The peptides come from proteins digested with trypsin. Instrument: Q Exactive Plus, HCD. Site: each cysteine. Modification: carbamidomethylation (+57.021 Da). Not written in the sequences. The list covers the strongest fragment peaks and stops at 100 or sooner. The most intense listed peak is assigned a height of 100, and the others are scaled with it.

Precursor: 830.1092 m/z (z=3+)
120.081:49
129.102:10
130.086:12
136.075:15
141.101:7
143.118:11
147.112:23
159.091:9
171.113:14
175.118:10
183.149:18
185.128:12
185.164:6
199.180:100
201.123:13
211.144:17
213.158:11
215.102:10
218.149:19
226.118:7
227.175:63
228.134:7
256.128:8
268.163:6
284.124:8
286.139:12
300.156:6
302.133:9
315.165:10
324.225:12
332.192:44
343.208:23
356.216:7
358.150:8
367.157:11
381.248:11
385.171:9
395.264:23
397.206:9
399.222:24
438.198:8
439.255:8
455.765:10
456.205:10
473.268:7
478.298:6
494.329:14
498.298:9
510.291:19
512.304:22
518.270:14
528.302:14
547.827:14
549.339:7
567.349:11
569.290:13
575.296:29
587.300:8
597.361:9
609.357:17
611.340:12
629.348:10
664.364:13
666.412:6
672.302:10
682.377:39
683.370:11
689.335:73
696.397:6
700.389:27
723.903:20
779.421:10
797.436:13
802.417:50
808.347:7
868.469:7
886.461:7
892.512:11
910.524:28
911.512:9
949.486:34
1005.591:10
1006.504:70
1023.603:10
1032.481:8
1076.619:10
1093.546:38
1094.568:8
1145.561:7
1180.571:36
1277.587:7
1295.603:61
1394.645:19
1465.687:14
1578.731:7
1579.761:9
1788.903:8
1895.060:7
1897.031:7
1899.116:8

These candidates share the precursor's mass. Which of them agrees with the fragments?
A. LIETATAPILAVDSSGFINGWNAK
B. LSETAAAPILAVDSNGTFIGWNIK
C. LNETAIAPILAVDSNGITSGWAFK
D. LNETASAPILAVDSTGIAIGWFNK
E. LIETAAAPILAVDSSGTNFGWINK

A, LIETATAPILAVDSSGFINGWNAK. Counting the matched b and y ions gives 23 for A, 4 for B, 2 for C, 2 for D and 4 for E.

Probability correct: 99%
Matched peaks: F immonium (120.081) | y1-H2O (129.102) | y1-NH3 (130.086) | int(AV-CO) (143.118) | y1 (147.112) | W immonium (159.091) | int(AV) (171.113) | int(PI-CO) (183.149) | int(LA) (185.128) | a2 (199.180) | y2-NH3 (201.123) | int(PI) (211.144) | int(VD) (215.102) | y2 (218.149) | b2 (227.175) | int(IN) (228.134) | int(ETA-H2O) (284.124) | int(AVD) (286.139) | int(ETA) (302.133) | y3-NH3 (315.165) | int(PIL) (324.225) | y3 (332.192) | b3 (356.216) | int(NGW) (358.150) | int(APIL) (395.264) | int(LAVD) (399.222) | b4-H2O (439.255) | int(PILAV) (494.329) | b5-H2O (510.291) | y4 (518.270) | b5 (528.302) | y5 (575.296) | int(PILAVD) (609.357) | b6-H2O (611.340) | b6 (629.348) | y6-NH3 (672.302) | b7-H2O (682.377) | y6 (689.335) | b7 (700.389) | b8-H2O (779.421) | b8 (797.436) | y7 (802.417) | y17-NH3 2+ (886.461) | b9-H2O (892.512) | b9 (910.524) | y8 (949.486) | b10-H2O (1005.591) | y9 (1006.504) | b10 (1023.603) | b11-H2O (1076.619) | y10 (1093.546) | y11 (1180.571) | y12-H2O (1277.587) | y12 (1295.603) | y13 (1394.645) | y14 (1465.687) | y17 (1788.903)